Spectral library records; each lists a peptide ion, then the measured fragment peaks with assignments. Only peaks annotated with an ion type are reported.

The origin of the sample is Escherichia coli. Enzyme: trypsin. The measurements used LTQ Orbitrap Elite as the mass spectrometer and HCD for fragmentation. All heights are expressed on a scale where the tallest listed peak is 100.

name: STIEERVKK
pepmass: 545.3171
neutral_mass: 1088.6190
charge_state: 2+
mz: [129.1023,130.0863,147.1128,161.0921,171.0767,187.1442,189.0870,215.1391,243.1342,275.2062,284.1601,302.1709,394.7323,431.2126,442.2729,442.7598,451.2771,501.8011,530.3774,536.3123]
intensity: [46,32,80,86,13,23,100,8,10,22,56,8,8,7,16,7,90,49,25,51]
assignment: ["y1-H2O","y1-NH3","y1","a2","b2-H2O","internal TI-CO","b2","internal TI","internal IE","y2","b3-H2O","b3","y6(2+)","b4","y7-H2O(2+)","y7-NH3(2+)","y7(2+)","y8(2+)","y4","precursor-H2O(2+)"]
P(correct): 99%

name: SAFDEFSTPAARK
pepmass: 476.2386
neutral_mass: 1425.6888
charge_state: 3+
mz: [120.0812,131.0819,159.0770,217.0819,217.0983,235.1064,245.0781,249.1239,263.1038,271.6747,277.1185,364.1472,374.2487,439.2447,445.2810,494.7581,503.7574,525.2956,542.3242,561.2665,634.7902,643.3615,730.3828]
intensity: [88,100,48,7,4,15,29,4,32,39,5,9,7,6,13,6,6,8,90,15,21,21,34]
assignment: ["Imm-F","a2","b2","internal DE-CO","internal FS-H2O","internal FS","internal DE","internal EF-CO","internal FD","y5(2+)","internal EF","internal EFS","y3","y8(2+)","y4","y9-H2O(2+)","y9(2+)","y5-NH3","y5","y10(2+)","y11(2+)","y6","y7"]
P(correct): 99%

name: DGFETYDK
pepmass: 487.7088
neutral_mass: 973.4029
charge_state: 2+
mz: [120.0810,129.1024,130.0867,136.0759,145.0612,147.1131,173.0563,177.1029,205.0984,231.0978,244.1304,249.1241,262.1402,277.1191,279.0986,320.1245,380.1467,392.6768,401.6855,425.2034,526.2521]
intensity: [100,13,6,6,16,16,12,14,4,3,4,10,29,7,3,5,5,4,5,21,45]
assignment: ["Imm-F","y1-H2O","y1-NH3","Imm-Y","a2","y1","b2","internal GF-CO","internal GF","internal ET","y2-H2O","internal FE-CO","y2","internal FE","internal YD","b3","internal TYD","y6-H2O(2+)","y6(2+)","y3","y4"]
P(correct): 99%

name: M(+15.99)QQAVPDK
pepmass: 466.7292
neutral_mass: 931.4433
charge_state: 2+
mz: [129.1032,130.0871,147.1138,213.0889,276.1013,359.1941,404.1522,411.1998,434.7251,457.7234,458.2561,475.1898,529.2887,557.2189,640.3177,768.3474]
intensity: [14,8,15,10,14,100,10,10,12,5,9,10,9,5,6,6]
assignment: ["y1-H2O","y1-NH3","y1","internal PD","b2","y3","b3","b4-CH4SO","precursor-CH4SO(2+)","precursor-H2O(2+)","y4","b4","y5","b5-NH3","y6-NH3","b7-H2O"]
P(correct): 99%